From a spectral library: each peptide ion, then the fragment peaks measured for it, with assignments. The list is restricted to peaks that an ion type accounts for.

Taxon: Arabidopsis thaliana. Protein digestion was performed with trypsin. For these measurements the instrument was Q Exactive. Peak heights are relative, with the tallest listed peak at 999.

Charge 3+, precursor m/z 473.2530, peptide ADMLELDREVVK
129.103 / 920 = y1-H2O+, 130.087 / 660 = y1-NH3+,
147.114 / 999 = y1+, 159.078 / 365 = a2+,
187.072 / 457 = b2+, 246.182 / 243 = y2+,
494.280 / 295 = y8++, 550.823 / 384 = y9++,
616.344 / 400 = y10++, 858.510 / 368 = y7+,
987.548 / 516 = y8+
How sure: high